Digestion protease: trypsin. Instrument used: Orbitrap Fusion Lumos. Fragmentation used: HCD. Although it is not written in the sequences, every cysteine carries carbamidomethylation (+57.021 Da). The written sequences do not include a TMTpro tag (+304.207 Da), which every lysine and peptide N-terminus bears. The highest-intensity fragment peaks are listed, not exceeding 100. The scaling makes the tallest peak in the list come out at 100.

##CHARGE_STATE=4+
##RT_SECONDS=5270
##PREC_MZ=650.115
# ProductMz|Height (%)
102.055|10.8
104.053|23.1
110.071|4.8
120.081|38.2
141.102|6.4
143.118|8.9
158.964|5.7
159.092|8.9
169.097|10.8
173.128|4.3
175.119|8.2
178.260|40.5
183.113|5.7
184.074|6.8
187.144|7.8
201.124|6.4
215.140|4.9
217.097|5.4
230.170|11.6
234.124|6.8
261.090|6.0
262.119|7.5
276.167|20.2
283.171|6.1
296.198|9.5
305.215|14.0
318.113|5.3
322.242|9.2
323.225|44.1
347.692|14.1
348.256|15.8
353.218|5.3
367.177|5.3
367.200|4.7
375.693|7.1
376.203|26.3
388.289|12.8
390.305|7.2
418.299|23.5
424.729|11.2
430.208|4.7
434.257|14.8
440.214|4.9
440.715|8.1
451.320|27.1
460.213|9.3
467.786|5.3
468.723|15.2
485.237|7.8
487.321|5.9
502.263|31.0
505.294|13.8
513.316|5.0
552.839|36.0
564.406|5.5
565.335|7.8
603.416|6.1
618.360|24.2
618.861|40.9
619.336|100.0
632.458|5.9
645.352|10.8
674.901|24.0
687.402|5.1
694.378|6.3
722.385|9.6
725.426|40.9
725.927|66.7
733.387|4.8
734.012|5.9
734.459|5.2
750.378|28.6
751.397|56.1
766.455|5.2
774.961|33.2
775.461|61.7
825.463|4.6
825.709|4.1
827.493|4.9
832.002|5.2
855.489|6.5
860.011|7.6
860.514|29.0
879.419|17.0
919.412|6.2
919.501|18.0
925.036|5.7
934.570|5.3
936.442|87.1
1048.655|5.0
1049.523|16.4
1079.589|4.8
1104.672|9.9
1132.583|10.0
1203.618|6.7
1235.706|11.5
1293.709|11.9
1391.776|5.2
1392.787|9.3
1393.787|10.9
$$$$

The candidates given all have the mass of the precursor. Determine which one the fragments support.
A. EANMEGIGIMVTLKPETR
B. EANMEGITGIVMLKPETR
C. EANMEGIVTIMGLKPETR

(C)
Matches (b and y ions) = 14 for A, 14 for B and 20 for C.

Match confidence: 0.99
Peak identities:
102.06: Imm-E
104.05: Imm-M
175.12: y1
276.17: y2
305.22: whole tag
318.11: MEG internal
434.26: b1
467.79: y5 2+
485.24: y4-NH3
502.26: y4
505.29: b2
552.84: y7 2+
603.42: GLK internal
618.36: y8 2+
619.34: b3
674.90: y9 2+
722.39: a4
725.43: y10 2+
725.93: y10 2+ isotope
734.46: MGLK internal
750.38: b4
774.96: y11 2+
775.46: y11 2+ isotope
860.01: y13 2+
879.42: b5
919.41: b6-NH3
934.57: y5
936.44: b6
1049.52: b7
1104.67: y7
1235.71: y8